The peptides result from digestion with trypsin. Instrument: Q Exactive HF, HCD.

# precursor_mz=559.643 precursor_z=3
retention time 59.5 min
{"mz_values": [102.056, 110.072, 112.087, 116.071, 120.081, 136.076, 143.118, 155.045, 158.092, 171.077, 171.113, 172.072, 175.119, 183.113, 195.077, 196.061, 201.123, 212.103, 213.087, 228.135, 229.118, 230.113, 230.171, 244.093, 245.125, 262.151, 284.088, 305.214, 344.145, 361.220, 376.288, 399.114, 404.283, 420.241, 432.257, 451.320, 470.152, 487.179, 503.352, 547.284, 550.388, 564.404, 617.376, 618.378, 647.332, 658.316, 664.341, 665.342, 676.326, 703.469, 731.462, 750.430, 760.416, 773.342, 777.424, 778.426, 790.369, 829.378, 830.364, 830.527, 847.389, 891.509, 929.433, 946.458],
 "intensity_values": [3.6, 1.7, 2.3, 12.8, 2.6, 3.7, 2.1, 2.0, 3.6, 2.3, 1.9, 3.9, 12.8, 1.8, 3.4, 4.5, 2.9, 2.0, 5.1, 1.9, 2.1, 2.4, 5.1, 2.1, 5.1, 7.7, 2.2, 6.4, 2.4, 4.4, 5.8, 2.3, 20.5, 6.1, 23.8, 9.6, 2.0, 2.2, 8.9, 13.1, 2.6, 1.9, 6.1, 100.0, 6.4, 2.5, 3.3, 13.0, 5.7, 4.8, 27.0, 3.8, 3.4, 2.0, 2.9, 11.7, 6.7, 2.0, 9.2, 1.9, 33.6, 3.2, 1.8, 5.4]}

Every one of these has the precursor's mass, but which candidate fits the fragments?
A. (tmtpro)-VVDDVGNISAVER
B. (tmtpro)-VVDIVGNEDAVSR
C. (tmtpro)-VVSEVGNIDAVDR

(tmtpro)-VVDIVGNEDAVSR (B). Matching b and y ions: 4 for A, 14 for B and 3 for C.

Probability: 99%
What each peak is: 618.378: b3 | 847.389: y8 | 731.462: b4 | 432.257: y4 | 404.283: b1 | 547.284: y5 | 175.119: y1 | 830.364: y8-NH3 | 503.352: b2 | 262.151: y2 | 790.369: y7 | 305.214: cleaved tag | 376.288: a1 | 676.326: y6 | 946.458: y9 | 245.125: y2-NH3 | 703.469: a4 | 361.220: y3 | 172.072: internal-GN | 102.056: immonium E | 158.092: y1-NH3 | 201.123: internal-DI-CO | 658.316: y6-H2O | 112.087: immonium R-NH3 | 244.093: internal-NE | 229.118: internal-DI | 143.118: internal-AV-CO | 829.378: y8-H2O | 773.342: y7-NH3 | 830.527: b5 | 171.113: internal-AV | 929.433: y9-NH3